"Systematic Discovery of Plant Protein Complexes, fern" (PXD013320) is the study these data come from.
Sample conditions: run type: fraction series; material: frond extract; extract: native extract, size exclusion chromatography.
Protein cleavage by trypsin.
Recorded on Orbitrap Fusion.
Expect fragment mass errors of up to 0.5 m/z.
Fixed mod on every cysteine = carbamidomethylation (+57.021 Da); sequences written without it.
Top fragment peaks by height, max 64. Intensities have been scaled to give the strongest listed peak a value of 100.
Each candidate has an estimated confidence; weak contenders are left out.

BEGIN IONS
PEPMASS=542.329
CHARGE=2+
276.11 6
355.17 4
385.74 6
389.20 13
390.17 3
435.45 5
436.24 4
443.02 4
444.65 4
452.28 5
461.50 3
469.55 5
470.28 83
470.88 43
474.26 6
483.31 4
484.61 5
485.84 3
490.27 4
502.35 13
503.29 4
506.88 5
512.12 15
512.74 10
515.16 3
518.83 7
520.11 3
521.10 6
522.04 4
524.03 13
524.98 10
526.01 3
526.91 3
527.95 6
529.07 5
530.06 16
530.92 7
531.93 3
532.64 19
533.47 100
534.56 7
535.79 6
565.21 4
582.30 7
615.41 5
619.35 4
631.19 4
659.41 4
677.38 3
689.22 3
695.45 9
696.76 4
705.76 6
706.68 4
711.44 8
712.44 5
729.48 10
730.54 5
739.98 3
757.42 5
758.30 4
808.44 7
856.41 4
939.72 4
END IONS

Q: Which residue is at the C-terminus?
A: Arginine [R].

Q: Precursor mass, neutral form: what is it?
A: That works out to 1082.643 Da: (m/z − 1.00728) × 2.

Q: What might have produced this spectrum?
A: GSPINLILTR - 99%

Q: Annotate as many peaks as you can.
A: y2 276.11, y3 389.20, y4 502.35, y5 615.41, y6 729.48, y8(2+) 470.28, b4 355.17, b6 582.30, b7 695.45, b8 808.44, y6-18 711.44, b5-17 452.28, b6-17 565.21, b7-18 677.38, precursor-18(2+) 533.47, y3+i 390.17, y4+i 503.29, y6+i 730.54

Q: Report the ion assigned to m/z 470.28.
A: Ion y8(2+) is the peak at m/z 470.28: the last 8 residues (PINLILTR), charge 2+.

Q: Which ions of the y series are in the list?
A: y2, y3, y4, y5, y6 and y8.

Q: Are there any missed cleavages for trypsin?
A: No site was missed.

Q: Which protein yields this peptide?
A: NADP-dependent glyceraldehyde-3-phosphate dehydrogenase (KP509_04G012500, A0A8T2UXD0), residues 52 to 61.